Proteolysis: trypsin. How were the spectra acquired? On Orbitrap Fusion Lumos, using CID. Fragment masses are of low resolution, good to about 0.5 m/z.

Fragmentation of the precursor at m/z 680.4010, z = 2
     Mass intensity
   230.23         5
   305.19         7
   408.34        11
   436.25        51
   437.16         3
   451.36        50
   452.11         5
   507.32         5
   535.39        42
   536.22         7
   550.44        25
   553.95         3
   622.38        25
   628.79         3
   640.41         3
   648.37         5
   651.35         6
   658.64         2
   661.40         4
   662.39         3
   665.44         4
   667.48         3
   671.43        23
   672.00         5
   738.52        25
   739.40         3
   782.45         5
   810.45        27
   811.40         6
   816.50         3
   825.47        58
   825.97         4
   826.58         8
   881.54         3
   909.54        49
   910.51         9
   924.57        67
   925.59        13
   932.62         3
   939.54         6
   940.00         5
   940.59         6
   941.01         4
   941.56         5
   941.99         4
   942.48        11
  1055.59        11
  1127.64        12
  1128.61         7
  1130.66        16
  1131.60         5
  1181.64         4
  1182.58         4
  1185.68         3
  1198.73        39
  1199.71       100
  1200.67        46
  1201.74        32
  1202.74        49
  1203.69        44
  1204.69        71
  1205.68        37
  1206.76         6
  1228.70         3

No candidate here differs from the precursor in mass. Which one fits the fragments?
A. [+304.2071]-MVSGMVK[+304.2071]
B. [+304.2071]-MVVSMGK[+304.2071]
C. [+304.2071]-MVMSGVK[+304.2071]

Option A. The number of matched b and y ions is 10 for A, 6 for B and 8 for C.

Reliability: 98%
Fragment annotation: 451.36 [y1], 550.44 [y2], 738.52 [y4], 825.47 [y5], 924.57 [y6], 436.25 [b1], 535.39 [b2], 622.38 [b3], 810.45 [b5], 909.54 [b6], 661.40 [b4-18], 408.34 [a1], 507.32 [a2], 782.45 [a5], 881.54 [a6], 671.43 [precursor-18^2], 437.16 [b1 M+1], 536.22 [b2 M+1], 739.40 [y4 M+1], 811.40 [b5 M+1], 910.51 [b6 M+1], 925.59 [y6 M+1]